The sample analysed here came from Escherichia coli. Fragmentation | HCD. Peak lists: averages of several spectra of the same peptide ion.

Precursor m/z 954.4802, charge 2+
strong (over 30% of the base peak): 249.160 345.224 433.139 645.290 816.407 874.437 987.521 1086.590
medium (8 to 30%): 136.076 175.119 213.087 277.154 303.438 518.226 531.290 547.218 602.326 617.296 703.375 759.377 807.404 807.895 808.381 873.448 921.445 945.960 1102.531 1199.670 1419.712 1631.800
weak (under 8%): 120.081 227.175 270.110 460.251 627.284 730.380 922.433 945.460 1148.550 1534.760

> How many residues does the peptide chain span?
18 residues.

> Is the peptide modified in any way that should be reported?
Yes. Modification entry: dioxidation on M6.

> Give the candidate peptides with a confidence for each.
YLPDGM(diox)LVLGNTAADGIR
Confidence: 0.99

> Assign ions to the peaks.
- 136.076: imm(Y)
- 175.119: y1+
- 213.087: int. PD
- 249.160: a2+
- 270.110: int. PDG
- 277.154: b2+
- 345.224: y3+
- 433.139: int. PDGM(diox)
- 460.251: y4+
- 531.290: y5+
- 602.326: y6+
- 645.290: int. PDGM(diox)LV
- 703.375: y7+
- 807.404: y16-H2O++
- 807.895: y16-NH3++
- 816.407: y16++
- 874.437: y9+
- 921.445: b8+
- 922.433: b8+ iso1
- 945.960: precursor-NH3++
- 987.521: y10+
- 1086.590: y11+
- 1199.670: y12+
- 1419.712: y14+
- 1534.760: y15+
- 1631.800: y16+

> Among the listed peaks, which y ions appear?
y1, y3, y4, y5, y6, y7, y9, y10, y11, y12, y14, y15 and y16.